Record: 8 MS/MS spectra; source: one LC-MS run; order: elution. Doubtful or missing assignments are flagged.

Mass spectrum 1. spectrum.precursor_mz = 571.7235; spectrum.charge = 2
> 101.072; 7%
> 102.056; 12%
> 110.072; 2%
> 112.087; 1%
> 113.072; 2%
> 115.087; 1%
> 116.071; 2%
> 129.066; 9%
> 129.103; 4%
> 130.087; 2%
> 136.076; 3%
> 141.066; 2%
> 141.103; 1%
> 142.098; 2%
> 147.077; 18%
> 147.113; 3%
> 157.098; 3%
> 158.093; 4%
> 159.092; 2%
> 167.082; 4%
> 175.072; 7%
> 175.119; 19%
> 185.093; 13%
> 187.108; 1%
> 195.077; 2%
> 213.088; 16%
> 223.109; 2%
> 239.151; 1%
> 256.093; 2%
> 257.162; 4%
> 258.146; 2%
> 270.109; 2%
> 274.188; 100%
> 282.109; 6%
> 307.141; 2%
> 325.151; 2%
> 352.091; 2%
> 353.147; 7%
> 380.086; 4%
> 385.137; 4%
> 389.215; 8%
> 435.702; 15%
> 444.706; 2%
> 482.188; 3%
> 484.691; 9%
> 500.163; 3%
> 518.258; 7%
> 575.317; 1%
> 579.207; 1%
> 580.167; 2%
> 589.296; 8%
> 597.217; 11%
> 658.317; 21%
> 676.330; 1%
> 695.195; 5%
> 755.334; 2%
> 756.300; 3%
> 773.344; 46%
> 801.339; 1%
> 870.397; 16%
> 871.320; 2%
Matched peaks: 102.06 = immonium E; 112.09 = immonium R-NH3; 147.08 = a2; 157.10 = internal-SP-CO; 158.09 = y1-NH3; 167.08 = internal-SP-H2O; 175.07 = b2; 175.12 = y1; 185.09 = internal-SP; 213.09 = internal-PD; 257.16 = y2-NH3; 274.19 = y2; 380.09 = internal-PDS(+79.97); 389.22 = y3; 435.70 = y8-H3PO4++; 484.69 = y8++; 518.26 = y4; 580.17 = internal-PDS(+79.97)AE; 589.30 = y5; 658.32 = y6-H3PO4; 695.20 = internal-PDS(+79.97)AED; 756.30 = y6; 773.34 = y7-H3PO4; 870.40 = y8-H3PO4; 871.32 = y7
Top candidate: SSPDS(+79.97)AEDVR
Estimated confidence: 98%
Elemental formula: C41H68N13O23P
Order not shown by the fragments: none

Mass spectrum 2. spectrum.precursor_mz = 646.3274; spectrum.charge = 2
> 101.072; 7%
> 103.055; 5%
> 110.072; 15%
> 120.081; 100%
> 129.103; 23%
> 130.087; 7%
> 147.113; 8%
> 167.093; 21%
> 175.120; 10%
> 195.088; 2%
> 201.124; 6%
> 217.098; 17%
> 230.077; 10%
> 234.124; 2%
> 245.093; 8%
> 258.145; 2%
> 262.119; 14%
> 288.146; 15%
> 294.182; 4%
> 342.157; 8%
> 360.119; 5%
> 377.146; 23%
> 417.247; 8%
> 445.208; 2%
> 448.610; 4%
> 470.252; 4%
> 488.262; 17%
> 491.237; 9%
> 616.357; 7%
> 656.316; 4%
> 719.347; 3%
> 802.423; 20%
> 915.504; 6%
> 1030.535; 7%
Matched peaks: 110.07 = immonium H; 120.08 = immonium F; 129.10 = y1-H2O; 130.09 = y1-NH3; 147.11 = y1; 230.08 = internal-ND; 234.12 = a2; 245.09 = b2-NH3; 258.15 = internal-EK; 262.12 = b2; 294.18 = y2; 342.16 = internal-H(+57.02)F; 360.12 = b3-NH3; 377.15 = b3; 470.25 = y3-H2O; 488.26 = y3; 616.36 = y4; 802.42 = y6; 915.50 = y7; 1030.54 = y8
Top candidate: FNDLGEKH(+57.02)FK
Estimated confidence: 75%

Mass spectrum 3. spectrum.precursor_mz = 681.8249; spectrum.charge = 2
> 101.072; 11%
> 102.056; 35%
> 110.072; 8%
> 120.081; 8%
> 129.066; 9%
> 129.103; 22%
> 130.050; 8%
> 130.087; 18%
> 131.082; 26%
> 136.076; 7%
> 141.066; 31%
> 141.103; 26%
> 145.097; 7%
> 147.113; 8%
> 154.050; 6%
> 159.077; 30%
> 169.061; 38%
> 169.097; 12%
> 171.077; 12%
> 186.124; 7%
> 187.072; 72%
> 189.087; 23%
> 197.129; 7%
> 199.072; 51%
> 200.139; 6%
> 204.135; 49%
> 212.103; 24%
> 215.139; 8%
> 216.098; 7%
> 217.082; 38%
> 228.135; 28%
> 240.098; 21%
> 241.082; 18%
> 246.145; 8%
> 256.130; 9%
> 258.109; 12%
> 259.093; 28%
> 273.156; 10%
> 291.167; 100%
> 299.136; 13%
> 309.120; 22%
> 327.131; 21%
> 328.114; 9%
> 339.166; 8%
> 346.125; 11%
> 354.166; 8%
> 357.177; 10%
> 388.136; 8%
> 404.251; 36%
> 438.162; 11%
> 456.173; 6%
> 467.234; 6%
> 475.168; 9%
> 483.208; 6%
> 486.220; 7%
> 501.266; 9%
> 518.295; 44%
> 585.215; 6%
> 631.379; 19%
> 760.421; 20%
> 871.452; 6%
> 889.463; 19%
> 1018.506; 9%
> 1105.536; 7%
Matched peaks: no assignments
Top candidate: unknown

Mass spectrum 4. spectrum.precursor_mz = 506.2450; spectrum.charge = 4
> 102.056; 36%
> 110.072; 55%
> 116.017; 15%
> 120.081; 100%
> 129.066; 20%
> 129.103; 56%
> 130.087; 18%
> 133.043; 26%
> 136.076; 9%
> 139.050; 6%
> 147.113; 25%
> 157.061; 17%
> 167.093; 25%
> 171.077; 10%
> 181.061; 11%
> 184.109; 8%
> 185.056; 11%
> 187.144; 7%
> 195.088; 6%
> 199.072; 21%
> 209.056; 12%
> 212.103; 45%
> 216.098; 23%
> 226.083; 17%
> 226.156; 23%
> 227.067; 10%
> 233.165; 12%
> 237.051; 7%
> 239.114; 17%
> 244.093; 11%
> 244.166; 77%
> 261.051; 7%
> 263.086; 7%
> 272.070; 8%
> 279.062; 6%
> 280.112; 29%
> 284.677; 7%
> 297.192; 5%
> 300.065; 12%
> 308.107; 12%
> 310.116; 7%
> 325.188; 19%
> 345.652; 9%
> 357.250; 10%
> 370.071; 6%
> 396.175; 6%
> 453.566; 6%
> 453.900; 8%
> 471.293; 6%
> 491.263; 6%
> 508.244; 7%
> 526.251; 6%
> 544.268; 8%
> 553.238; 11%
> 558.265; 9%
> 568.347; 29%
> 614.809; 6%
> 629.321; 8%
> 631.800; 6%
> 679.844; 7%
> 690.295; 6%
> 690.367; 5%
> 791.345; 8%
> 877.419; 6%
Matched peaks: 102.06 = immonium E; 110.07 = immonium H; 120.08 = immonium F; 129.10 = y1-H2O; 130.09 = y1-NH3; 133.04 = immonium C(cam); 147.11 = y1; 184.11 = internal-PN-CO; 212.10 = internal-PN; 216.10 = a2; 226.08 = b2-H2O; 226.16 = y2-H2O; 227.07 = b2-NH3; 239.11 = internal-TH; 244.09 = b2; 244.17 = y2; 280.11 = internal-C(+57.02)F-CO; 284.68 = y5++; 308.11 = internal-C(+57.02)F; 310.12 = internal-DH(+57.02); 325.19 = internal-PNL; 357.25 = y3; 453.57 = y11+++; 453.90 = y11+++ iso1; 471.29 = y4; 491.26 = y12+++; 553.24 = internal-KDDH(+57.02); 568.35 = y5; 629.32 = y10++; 679.84 = y11++
Top candidate: NEC(+57.02)FLTHKDDH(+57.02)PNLPK
Estimated confidence: 25%
Next best: NEC(+57.02)FLTH(+57.02)KDDHPNLPK, 25%; NEC(+57.02)FLTHK(+57.02)DDHPNLPK, 10%; NEC(+57.02)FLTHKDD(+57.02)HPNLPK, 5%
Same sequence; the site is what is uncertain.

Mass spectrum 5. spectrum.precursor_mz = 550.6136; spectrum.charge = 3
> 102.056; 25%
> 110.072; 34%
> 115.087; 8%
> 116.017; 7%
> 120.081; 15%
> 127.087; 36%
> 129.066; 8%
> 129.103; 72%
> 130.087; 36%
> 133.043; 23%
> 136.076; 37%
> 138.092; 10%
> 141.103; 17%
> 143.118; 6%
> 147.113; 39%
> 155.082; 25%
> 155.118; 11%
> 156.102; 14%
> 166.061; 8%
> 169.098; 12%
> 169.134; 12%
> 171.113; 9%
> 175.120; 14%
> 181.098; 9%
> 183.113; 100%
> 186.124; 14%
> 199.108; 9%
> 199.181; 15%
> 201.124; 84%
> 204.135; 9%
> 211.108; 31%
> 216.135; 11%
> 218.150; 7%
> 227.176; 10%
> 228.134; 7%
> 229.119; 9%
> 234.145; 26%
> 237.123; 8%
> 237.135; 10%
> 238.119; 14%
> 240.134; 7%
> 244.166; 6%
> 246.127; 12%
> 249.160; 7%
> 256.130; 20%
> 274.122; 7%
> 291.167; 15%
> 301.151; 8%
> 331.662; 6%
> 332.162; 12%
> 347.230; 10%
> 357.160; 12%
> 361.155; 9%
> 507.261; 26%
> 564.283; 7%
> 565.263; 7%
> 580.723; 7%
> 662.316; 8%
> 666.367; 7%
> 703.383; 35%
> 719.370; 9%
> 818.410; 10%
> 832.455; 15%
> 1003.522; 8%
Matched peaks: 102.06 = a1; 129.10 = y1-H2O; 130.09 = y1-NH3; 133.04 = immonium C(cam); 136.08 = immonium Y; 147.11 = y1; 201.12 = a2; 211.11 = b2-H2O; 216.14 = y2-H2O; 229.12 = b2; 234.15 = y2; 238.12 = internal-GPT-H2O; 256.13 = internal-GPT; 347.23 = y3; 357.16 = internal-PVC(+57.02); 361.16 = internal-C(+57.02)LS; 507.26 = y4; 565.26 = internal-TYK(+57.02)D; 662.32 = internal-PTYK(+57.02)D; 703.38 = y6; 818.41 = y7; 1003.52 = y8
Top candidate: EVGPTYK(+57.02)DPVC(+57.02)LSK
Estimated confidence: 70%

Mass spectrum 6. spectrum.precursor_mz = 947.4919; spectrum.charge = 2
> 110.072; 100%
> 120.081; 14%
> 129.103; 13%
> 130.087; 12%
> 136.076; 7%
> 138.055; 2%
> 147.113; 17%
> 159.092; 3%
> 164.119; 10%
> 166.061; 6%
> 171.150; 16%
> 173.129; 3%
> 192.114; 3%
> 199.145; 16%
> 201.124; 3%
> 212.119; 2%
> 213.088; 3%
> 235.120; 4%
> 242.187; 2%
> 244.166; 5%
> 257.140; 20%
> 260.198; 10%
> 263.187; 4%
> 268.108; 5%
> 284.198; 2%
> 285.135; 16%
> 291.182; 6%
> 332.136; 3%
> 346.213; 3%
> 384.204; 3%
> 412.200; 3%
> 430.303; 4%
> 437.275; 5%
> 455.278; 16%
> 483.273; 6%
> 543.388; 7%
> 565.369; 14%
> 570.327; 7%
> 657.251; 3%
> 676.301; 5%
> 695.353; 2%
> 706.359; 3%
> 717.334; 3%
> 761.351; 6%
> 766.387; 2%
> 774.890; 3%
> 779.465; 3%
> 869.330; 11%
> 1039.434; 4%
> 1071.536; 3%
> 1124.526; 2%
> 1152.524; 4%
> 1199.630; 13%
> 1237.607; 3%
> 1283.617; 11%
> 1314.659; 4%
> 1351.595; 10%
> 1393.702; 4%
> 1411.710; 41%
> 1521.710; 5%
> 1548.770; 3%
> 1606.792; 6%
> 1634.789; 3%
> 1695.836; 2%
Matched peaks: 110.07 = immonium H; 120.08 = immonium F; 129.10 = y1-H2O; 130.09 = y1-NH3; 136.08 = immonium Y; 147.11 = y1; 171.15 = a2; 199.15 = b2; 213.09 = internal-PD; 235.12 = internal-HP; 242.19 = y2-H2O; 257.14 = internal-FH-CO; 260.20 = y2; 284.20 = internal-IGL; 285.14 = internal-FH; 346.21 = b3; 384.20 = internal-VFH; 430.30 = y4; 455.28 = a4; 483.27 = b4; 543.39 = y5; 676.30 = b11++; 695.35 = b6; 706.36 = y12++; 761.35 = b13++; 774.89 = y13++; 779.47 = y7; 1199.63 = y10; 1314.66 = y11; 1351.60 = b11; 1393.70 = y12-H2O; 1411.71 = y12; 1521.71 = b13; 1548.77 = y13; 1606.79 = a14; 1634.79 = b14; 1695.84 = y14
Top candidate: VVFHPDYQEVDIGLIK plus a sodium ion in place of a proton (+21.982 Da), site not determined
Estimated confidence: 90%

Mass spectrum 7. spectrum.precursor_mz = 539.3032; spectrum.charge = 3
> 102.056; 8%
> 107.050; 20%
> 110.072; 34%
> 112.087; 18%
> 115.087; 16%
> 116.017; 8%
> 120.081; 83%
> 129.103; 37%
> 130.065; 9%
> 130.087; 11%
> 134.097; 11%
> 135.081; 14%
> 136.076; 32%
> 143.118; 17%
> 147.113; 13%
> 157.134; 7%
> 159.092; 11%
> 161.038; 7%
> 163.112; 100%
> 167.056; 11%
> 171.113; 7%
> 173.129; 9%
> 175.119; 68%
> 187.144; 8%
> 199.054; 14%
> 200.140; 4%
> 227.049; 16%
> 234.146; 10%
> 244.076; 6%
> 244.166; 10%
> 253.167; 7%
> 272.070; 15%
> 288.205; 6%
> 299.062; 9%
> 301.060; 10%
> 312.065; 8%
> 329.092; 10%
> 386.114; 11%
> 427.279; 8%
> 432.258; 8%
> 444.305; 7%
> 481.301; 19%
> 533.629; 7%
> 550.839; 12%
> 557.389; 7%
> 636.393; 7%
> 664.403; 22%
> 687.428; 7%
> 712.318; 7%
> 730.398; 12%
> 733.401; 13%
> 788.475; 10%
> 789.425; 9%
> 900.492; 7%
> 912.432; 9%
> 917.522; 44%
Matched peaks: 112.09 = immonium R-NH3; 116.02 = a1; 120.08 = immonium F; 175.12 = y1; 244.08 = a2; 272.07 = b2; 312.07 = b3-NH3; 329.09 = b3; 386.11 = b4; 427.28 = y3-NH3; 444.31 = y3; 481.30 = y8++; 533.63 = p-NH3+++; 550.84 = y9-NH3++; 557.39 = y4; 664.40 = y12-NH3++; 687.43 = y5-NH3; 712.32 = b7; 788.48 = y6-NH3; 912.43 = b9
Top candidate: C(+39.99)QGGLRGVTFLLRR
Estimated confidence: 75%

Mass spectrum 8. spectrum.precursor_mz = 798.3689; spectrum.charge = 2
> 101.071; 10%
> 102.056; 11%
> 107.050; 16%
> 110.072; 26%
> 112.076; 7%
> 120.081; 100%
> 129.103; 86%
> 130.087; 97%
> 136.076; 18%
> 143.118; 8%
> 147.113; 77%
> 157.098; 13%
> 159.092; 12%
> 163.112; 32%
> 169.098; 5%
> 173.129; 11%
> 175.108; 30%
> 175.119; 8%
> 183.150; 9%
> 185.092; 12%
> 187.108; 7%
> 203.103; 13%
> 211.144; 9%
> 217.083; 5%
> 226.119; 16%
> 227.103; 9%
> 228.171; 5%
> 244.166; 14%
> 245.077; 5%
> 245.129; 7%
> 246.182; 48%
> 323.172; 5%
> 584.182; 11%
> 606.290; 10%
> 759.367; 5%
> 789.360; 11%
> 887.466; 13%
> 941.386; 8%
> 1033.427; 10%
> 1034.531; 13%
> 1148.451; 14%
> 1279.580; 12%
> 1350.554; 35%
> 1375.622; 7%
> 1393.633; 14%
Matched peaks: 102.06 = immonium E; 120.08 = immonium F; 129.10 = y1-H2O; 130.09 = y1-NH3; 147.11 = y1; 175.11 = a2; 183.15 = internal-PL-CO; 185.09 = b2-H2O; 203.10 = b2; 211.14 = internal-PL; 217.08 = internal-ED-CO; 228.17 = y2-H2O; 245.08 = internal-ED; 245.13 = internal-FP; 246.18 = y2; 584.18 = b5; 789.36 = p-H2O++; 941.39 = b8; 1350.55 = b11; 1375.62 = y11-H2O; 1393.63 = y11
Top candidate: TTDEDFPLFFDVK + a sodium ion in place of a proton (+21.982 Da) (site open)
Estimated confidence: 40%

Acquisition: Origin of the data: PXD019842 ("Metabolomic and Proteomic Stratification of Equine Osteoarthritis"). The biological source of the sample is Equus caballus. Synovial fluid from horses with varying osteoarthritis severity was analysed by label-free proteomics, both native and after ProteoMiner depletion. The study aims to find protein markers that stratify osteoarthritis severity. Sample details: material: synovial fluid; extract: native (no depletion). Digestion: trypsin. Measurements were performed with Q Exactive as the instrument.